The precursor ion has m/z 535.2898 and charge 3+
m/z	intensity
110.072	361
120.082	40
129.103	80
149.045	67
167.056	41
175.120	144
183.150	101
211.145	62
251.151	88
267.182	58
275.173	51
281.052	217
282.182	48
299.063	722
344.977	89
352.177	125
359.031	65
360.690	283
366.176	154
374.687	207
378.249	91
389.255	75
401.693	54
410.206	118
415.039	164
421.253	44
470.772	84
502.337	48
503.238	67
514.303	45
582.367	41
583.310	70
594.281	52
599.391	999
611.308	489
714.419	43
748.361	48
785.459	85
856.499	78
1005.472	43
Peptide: RWGPNHAADPIITR (99%)
Elemental formula: C71H110N24O19
Precursor error: +6.0 ppm
Share of listed intensity explained: 58%
Bond coverage: 8 of 13
Protein match: ADP-ribose pyrophosphatase, mitochondrial (NUDT9, Q9BW91)
Location: 164-177
Species: Homo sapiens
Observed mass: 1602.848 Da
Residues whose order the peaks leave open: R1-N5, I12-T13
Peak identities: 599.391 [y5], 611.308 [b5], 110.072 [imm(H)], 374.687 [b6^2+], 366.176 [b6-NH3^2+], 175.120 [y1], 410.206 [b7^2+], 183.150 [int PI-CO], 785.459 [y7], 856.499 [y8], 389.255 [y3], 583.310 [a5], 503.238 [b9^2+], 211.145 [int PI], 401.693 [b7-NH3^2+], 594.281 [b5-NH3], 502.337 [y4], 748.361 [b6], 1005.472 [b9], 714.419 [y6], 582.367 [y5-NH3]

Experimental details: Taxonomy: Homo sapiens. Fragmentation was carried out by HCD.